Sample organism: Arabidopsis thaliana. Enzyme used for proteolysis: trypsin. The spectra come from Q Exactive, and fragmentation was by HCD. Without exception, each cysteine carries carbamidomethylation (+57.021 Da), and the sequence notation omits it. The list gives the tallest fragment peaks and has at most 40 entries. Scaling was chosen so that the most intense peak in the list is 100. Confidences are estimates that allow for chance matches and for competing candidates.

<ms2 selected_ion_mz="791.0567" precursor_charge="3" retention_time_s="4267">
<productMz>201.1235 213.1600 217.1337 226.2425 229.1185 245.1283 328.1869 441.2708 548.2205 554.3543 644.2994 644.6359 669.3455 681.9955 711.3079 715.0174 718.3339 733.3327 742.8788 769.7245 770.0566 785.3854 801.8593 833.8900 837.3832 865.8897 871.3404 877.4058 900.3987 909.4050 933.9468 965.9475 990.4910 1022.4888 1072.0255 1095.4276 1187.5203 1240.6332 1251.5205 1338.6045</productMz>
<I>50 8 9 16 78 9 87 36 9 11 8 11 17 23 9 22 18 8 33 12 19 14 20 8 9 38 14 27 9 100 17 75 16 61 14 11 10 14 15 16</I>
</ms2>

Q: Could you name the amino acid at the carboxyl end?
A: R, that is, arginine.

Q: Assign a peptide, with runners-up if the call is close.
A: DLVLLSGAHTIGVSHCSSM(+15.99)NTR
Estimated confidence: confident, 99%

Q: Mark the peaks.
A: 711.3079: y6, 871.3404: y7, 1095.4276: y9, 548.2205: y9++, 1251.5205: y11, 733.3327: y13++, 801.8593: y14++, 837.3832: y15++, 865.8897: y16++, 909.4050: y17++, 965.9475: y18++, 1022.4888: y19++, 681.9955: y19+++, 1072.0255: y20++, 715.0174: y20+++, 229.1185: b2, 328.1869: b3, 441.2708: b4, 554.3543: b5, 1187.5203: y11-CH4SO, 833.8900: y16-CH4SO++, 877.4058: y17-CH4SO++, 900.3987: y17-H2O++, 933.9468: y18-CH4SO++, 990.4910: y19-CH4SO++, 201.1235: a2, 769.7245: precursor-CH4SO+++, 785.3854: precursor-NH3+++, 213.1600: internal LV, 770.0566: precursor-CH4SO+++ 13C